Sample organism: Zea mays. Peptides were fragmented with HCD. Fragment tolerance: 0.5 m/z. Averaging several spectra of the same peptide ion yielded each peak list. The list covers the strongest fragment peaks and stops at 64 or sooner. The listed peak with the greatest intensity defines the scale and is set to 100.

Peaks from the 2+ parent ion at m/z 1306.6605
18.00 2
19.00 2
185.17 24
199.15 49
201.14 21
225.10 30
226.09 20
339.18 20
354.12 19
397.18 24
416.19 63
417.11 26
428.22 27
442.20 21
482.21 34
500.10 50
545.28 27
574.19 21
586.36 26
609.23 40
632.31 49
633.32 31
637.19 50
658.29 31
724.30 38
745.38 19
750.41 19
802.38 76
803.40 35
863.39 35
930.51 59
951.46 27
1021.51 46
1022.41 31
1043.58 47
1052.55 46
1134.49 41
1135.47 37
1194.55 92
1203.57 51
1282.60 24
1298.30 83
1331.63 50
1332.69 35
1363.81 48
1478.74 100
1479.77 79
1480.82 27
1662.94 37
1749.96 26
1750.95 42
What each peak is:
* 416.19 = y4
* 545.28 = y5 +E
* 632.31 = y6 +S
* 745.38 = y7 +L
* 802.38 = y8 +G
* 930.51 = y9 +Q
* 1043.58 = y10 +I
* 1203.57 = y11 +C(cam)
* 1331.63 = y12 +Q
* 1478.74 = y13 +F
* 1662.94 = y15 +AI
* 1749.96 = y16 +S
* 863.39 = b8
* 1021.51 = b10 +SA
* 1134.49 = b11 +I
* 199.15 = a2
* 803.40 = y8+i
* 1022.41 = b10+i
* 1135.47 = b11+i
* 1332.69 = y12+i
* 1479.77 = y13+i
Rank 1: ILPADSEHSAIFQC(cam)IQGLSEGALR - 99%
Elemental formula: C113H182N32O37S
Intensity explained: 51%
Bond coverage: 13 of 23